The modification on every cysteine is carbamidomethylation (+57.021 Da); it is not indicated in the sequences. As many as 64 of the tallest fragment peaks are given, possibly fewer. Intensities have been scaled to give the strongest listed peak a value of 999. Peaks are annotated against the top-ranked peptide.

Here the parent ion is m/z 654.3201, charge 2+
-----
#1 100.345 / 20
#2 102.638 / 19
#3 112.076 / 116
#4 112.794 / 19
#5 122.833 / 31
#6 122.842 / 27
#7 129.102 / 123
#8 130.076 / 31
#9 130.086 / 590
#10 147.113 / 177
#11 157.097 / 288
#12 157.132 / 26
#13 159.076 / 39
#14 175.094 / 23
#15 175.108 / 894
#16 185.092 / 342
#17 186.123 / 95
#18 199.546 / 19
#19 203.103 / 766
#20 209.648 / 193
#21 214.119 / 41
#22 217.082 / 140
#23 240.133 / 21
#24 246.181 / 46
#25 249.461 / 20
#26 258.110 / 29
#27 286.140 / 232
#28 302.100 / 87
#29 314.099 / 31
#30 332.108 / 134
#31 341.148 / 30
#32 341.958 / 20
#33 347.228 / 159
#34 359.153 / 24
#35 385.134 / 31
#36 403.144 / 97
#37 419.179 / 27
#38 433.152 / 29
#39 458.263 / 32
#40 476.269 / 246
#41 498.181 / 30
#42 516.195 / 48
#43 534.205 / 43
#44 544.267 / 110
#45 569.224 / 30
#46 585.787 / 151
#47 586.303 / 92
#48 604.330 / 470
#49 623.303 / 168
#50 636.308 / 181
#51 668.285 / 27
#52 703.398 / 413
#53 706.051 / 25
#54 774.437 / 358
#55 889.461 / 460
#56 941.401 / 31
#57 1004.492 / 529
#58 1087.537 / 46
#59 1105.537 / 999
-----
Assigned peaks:
y(1) +K 147.113
y(2) +V 246.181
y(3) +T 347.228
y(4) +E 476.269
y(5) +Q 604.330
y(6) +V 703.398
y(7) +A 774.437
y(8) +D 889.461
y(9) +D 1004.492
y(10) +T 1105.537
b(2) +TT 203.103
b(4) +TD 419.179
b(5) +D 534.205
y(1)-H2O 129.102
y(1)-NH3 130.086
y(4)-H2O 458.263
y(10)-H2O 1087.537
y(10)-H2O^2 544.267
b(2)-H2O 185.092
b(3)-H2O 286.140
b(5)-H2O 516.195
a(2) 175.108
internal TD 217.082
internal QE 258.110
internal DDA 302.100
internal TDD-H2O 314.099
internal TDD 332.108
internal TDDA 403.144
Call: TTTDDAVQETVK
Confidence: confident, 99%
Mods: none | Molecular formula: C53H90N14O24 | Monoisotopic mass: 1306.6252 Da | Intensity explained: 80% | Species: Liquorilactobacillus hordei | Observed mass: 1306.626 Da

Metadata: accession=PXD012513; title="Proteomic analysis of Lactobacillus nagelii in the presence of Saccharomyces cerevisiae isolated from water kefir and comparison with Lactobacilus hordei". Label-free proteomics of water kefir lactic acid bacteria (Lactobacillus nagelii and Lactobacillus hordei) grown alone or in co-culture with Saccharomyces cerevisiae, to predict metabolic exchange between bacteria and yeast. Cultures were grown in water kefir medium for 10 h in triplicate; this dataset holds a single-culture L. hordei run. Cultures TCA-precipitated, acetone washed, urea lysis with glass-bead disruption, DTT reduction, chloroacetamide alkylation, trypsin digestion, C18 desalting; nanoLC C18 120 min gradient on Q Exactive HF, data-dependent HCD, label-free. Peptides were produced with trypsin as the protease. Setup: Q Exactive HF, HCD.